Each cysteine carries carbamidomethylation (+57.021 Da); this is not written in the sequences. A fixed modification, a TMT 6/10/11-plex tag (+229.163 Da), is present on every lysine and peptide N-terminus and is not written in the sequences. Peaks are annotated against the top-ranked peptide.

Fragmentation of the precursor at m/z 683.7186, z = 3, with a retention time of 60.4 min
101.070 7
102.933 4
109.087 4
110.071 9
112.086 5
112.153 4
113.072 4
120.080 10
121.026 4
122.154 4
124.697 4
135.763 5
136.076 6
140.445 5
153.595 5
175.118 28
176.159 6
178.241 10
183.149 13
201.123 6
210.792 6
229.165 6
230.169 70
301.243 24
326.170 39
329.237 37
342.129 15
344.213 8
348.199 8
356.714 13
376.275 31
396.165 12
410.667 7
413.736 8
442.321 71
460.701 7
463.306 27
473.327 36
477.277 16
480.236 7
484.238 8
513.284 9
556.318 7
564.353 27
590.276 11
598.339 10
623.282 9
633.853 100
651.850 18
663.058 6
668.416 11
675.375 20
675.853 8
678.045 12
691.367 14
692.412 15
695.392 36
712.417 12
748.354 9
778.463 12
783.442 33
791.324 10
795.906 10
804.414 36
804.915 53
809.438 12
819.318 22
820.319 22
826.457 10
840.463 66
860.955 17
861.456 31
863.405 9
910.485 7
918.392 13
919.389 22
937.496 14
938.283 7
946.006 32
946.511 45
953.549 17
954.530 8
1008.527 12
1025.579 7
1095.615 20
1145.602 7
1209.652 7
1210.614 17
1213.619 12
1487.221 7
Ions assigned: 101.070 immonium Q | 112.086 immonium R-NH3 | 175.118 y1 | 230.169 cleaved tag | 301.243 a1 | 329.237 b1 | 342.129 int PED | 348.199 y6-NH3(2+) | 356.714 y6(2+) | 413.736 y7(2+) | 442.321 b2 | 513.284 y9(2+) | 598.339 y5-NH3 | 633.853 y12(2+) | 668.416 b4 | 678.045 prec-NH3(3+) | 691.367 y13(2+) | 695.392 y6-NH3 | 712.417 y6 | 783.442 b5 | 795.906 y15-NH3(2+) | 804.414 y15(2+) | 804.915 y15(2+) isotope | 809.438 y7-NH3 | 826.457 y7 | 840.463 b6 | 860.955 y16(2+) | 861.456 y16(2+) isotope | 937.496 y8-NH3 | 953.549 b7 | 1008.527 y9-NH3 | 1095.615 b9
Peptide call: VIPEDGLAAQNPANVRR (confident)
Formula: C85[13C]4H150N27[15N]O27
Error: +0.5 ppm
Explained intensity: 54%
Cleavages seen: 11 of 16
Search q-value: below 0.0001
Protein match: 2-oxoglutarate dehydrogenase complex component E1 (OGDH, A0ABI7XWC9)
Order not fixed by the main ion series: P3-E4, P12-R16

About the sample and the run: Taxonomy: Felis catus. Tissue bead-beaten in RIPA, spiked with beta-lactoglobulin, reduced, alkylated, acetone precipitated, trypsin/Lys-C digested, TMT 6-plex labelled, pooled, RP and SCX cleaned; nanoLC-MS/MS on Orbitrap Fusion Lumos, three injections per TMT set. Experimental condition: material: kidney cortex. Digestion was done with trypsin. Spectrometer: Orbitrap Fusion Lumos.